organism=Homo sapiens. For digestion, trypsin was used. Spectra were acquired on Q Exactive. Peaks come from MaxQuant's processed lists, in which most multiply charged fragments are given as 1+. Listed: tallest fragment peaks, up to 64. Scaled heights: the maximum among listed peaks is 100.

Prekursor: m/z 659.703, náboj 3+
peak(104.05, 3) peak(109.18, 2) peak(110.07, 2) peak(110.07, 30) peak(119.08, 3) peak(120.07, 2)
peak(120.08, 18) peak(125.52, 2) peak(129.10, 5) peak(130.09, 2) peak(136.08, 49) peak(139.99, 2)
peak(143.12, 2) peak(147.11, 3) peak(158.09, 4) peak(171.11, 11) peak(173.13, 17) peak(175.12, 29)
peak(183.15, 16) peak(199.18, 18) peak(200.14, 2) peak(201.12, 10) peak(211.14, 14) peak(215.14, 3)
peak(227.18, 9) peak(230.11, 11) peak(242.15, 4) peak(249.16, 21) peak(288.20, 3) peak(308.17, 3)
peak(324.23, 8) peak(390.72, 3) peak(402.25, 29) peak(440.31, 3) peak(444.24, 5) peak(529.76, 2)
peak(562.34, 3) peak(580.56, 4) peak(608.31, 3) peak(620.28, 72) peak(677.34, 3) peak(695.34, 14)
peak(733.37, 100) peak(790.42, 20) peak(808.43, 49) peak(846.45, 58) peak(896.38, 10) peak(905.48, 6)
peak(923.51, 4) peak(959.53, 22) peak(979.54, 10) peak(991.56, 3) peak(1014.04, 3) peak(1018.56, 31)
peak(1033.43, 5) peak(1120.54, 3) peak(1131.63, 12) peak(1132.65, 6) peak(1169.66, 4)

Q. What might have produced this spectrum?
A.
- TQLQHSLPLLLICDNLR: 99%

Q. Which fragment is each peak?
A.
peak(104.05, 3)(?) peak(109.18, 2)(?) peak(110.07, 2)(?) peak(110.07, 30)(Imm-H) peak(119.08, 3)(?) peak(120.07, 2)(?)
peak(120.08, 18)(?) peak(125.52, 2)(?) peak(129.10, 5)(?) peak(130.09, 2)(?) peak(136.08, 49)(?) peak(139.99, 2)(?)
peak(143.12, 2)(?) peak(147.11, 3)(?) peak(158.09, 4)(y1-NH3) peak(171.11, 11)(?) peak(173.13, 17)(int SL-CO) peak(175.12, 29)(y1)
peak(183.15, 16)(int LP-CO) peak(199.18, 18)(int LL-CO) peak(200.14, 2)(?) peak(201.12, 10)(int SL) peak(211.14, 14)(int LP) peak(215.14, 3)(?)
peak(227.18, 9)(int LL) peak(230.11, 11)(b2) peak(242.15, 4)(int QL) peak(249.16, 21)(?) peak(288.20, 3)(y2) peak(308.17, 3)(?)
peak(324.23, 8)(int LPL) peak(390.72, 3)(?) peak(402.25, 29)(y3) peak(440.31, 3)(?) peak(444.24, 5)(b8-H2O^2+) peak(529.76, 2)(?)
peak(562.34, 3)(?) peak(580.56, 4)(?) peak(608.31, 3)(b5) peak(620.28, 72)(y5) peak(677.34, 3)(b6-H2O) peak(695.34, 14)(b6)
peak(733.37, 100)(y6) peak(790.42, 20)(b7-H2O) peak(808.43, 49)(b7) peak(846.45, 58)(y7) peak(896.38, 10)(?) peak(905.48, 6)(b8)
peak(923.51, 4)(?) peak(959.53, 22)(y8) peak(979.54, 10)(?) peak(991.56, 3)(?) peak(1014.04, 3)(?) peak(1018.56, 31)(b9)
peak(1033.43, 5)(?) peak(1120.54, 3)(?) peak(1131.63, 12)(?) peak(1132.65, 6)(?) peak(1169.66, 4)(?)